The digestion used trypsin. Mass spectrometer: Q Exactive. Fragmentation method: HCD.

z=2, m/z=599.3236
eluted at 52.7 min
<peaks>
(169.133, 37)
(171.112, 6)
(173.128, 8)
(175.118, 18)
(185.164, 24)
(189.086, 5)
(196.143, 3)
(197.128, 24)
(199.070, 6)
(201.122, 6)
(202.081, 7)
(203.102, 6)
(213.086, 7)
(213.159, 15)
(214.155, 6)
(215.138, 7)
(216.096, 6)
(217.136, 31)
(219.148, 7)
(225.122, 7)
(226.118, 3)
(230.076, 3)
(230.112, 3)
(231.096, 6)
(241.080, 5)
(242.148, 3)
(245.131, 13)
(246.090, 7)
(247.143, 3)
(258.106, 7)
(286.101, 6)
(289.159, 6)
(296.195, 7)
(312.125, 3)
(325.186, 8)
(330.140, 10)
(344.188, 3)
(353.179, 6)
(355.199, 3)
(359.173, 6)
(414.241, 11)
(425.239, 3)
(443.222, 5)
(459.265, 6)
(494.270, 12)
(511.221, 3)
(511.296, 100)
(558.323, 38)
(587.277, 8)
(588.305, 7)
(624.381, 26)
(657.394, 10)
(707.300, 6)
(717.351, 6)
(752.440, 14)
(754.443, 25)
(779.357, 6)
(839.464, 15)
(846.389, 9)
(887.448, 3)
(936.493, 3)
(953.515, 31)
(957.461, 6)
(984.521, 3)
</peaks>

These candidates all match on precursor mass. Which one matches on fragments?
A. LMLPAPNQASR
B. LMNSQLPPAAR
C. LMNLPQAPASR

Candidate B: LMNSQLPPAAR.

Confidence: 0.99
Identified fragments: y1 175.118, internal NS 202.081, internal QL-CO 214.155, internal SQ 216.096, a2 217.136, internal QL 242.148, b2 245.131, internal MN 246.090, internal NSQ 330.140, b3 359.173, y4 414.241, internal NSQL 443.222, y5-NH3 494.270, y5 511.296, y6 624.381, y7 752.440, y8 839.464, y9-NH3 936.493, y9 953.515